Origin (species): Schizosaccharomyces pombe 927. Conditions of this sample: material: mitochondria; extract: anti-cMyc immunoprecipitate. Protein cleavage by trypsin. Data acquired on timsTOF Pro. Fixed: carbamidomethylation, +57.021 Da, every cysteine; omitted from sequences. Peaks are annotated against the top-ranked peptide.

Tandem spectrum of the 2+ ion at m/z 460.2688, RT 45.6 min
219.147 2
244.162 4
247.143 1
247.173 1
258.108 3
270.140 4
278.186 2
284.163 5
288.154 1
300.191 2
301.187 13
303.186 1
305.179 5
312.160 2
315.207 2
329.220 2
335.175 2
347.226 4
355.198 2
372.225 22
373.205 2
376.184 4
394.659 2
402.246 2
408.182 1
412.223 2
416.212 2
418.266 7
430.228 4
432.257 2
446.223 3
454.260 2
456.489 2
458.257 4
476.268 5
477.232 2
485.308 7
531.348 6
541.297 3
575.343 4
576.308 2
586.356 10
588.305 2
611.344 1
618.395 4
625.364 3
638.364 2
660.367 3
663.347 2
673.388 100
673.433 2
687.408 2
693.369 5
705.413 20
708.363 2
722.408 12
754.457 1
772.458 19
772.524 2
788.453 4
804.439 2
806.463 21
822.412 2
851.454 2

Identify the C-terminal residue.
It is lysine (K).

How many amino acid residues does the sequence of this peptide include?
Number of residues: 9.

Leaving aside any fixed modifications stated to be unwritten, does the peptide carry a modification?
None to report.

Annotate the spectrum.
219.15 a2; 244.16 y2; 247.14 b2; 284.16 y3-NH3; 288.15 internal VST; 301.19 y3; 355.20 y4-NH3; 372.23 y4; 373.21 internal STIA; 485.31 y5; 586.36 y6; 673.39 y7; 772.46 y8

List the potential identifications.
FVSTIAGPK
Conf.: 0.99
Likely co-fragmented peptide: LTSSIISAK/2 at m/z 460.28, with 305.18 y3; 418.27 y4; 531.35 y5; 705.41 y7; 806.46 y8